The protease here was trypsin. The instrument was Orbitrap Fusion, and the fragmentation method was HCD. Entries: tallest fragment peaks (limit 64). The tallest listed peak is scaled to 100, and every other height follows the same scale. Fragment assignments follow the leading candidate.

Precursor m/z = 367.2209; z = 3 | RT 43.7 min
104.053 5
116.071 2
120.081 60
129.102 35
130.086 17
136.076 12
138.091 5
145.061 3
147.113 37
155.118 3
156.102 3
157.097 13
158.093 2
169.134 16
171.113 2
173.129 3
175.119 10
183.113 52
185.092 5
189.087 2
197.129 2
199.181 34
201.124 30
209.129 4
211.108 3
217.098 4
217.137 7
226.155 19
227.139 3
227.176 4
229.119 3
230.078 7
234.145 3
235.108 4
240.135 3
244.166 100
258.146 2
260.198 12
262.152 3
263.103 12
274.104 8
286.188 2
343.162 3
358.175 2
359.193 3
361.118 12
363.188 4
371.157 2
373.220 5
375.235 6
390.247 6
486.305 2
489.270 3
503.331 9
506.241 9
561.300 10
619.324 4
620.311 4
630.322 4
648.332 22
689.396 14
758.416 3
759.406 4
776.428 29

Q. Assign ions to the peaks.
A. 147.11 [y1+]; 390.25 [y3+]; 503.33 [y4+]; 689.40 [y6+]; 776.43 [y7+]; 227.18 [b2+]; 129.10 [y1-H2O+]; 130.09 [y1-NH3+]; 286.19 [y2-NH3+]; 373.22 [y3-NH3+]; 486.31 [y4-NH3+]; 758.42 [y7-H2O+]; 759.41 [y7-NH3+]; 199.18 [a2+]; 274.10 [SGE internal]; 371.16 [PSGE internal]

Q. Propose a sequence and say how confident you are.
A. {"IIPSGEISRK": "firm, 99%"}

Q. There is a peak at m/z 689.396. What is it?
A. m/z: 689.396 | Ion: y6+ | Description: the last 6 residues (GEISRK), charge 1+

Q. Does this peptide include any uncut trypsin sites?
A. Total missed: 1 (after R9).

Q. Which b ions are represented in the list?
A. b2.

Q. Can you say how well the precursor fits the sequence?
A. The m/z calculates to 367.2205, so the error is +1.1 ppm.